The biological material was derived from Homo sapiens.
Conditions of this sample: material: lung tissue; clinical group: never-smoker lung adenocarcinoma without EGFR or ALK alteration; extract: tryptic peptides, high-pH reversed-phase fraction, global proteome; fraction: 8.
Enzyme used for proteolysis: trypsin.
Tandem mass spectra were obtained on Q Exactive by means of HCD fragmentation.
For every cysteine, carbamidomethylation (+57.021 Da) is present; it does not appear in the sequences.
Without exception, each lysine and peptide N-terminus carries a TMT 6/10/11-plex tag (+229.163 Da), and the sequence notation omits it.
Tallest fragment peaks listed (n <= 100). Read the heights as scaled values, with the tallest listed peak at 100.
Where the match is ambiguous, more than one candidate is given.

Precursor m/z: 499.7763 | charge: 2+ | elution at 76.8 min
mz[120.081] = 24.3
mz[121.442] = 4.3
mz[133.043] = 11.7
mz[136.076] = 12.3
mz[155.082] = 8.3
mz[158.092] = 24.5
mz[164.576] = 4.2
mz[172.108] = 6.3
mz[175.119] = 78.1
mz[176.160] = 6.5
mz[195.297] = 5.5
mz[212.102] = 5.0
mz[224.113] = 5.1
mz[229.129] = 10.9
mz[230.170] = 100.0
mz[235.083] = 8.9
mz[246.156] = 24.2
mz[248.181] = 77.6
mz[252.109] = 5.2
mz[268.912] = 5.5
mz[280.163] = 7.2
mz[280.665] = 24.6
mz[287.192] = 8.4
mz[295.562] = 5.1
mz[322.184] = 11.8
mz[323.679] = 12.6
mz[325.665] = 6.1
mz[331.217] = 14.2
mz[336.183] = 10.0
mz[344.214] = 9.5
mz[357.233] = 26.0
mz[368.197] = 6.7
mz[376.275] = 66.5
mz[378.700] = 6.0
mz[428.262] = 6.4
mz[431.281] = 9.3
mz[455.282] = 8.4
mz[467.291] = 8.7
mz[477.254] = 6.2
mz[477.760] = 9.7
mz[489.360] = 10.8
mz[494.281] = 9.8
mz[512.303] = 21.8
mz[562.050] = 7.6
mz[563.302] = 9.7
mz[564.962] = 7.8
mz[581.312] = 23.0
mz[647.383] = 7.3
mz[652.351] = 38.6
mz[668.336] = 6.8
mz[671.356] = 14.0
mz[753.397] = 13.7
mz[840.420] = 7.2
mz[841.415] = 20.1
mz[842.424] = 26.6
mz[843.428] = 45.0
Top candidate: TYSATAR, probability 99%
Modified residues: only the fixed ones; Elemental formula: C40[13C]4H72N11[15N]O14; Theoretical neutral mass: 997.5395 Da; Precursor mass error: -1.5 ppm; Matched intensity: 39%; Bonds covered: 6 of 6; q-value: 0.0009; From protein: Cold shock domain-containing protein C2 (CSDC2, Q9Y534); Position in protein: 56-62; Organism: Homo sapiens; Neutral mass: 997.538 Da; Stretches of unproven order: none
Matched peaks:
mz,ion
175.12,y1
246.16,y2
668.34,y6
331.22,b1
494.28,b2
581.31,b3
652.35,b4
753.40,b5
158.09,y1-NH3
229.13,y2-NH3
325.67,y6-H2O++
563.30,b3-H2O
136.08,immonium Y
230.17,cleaved tag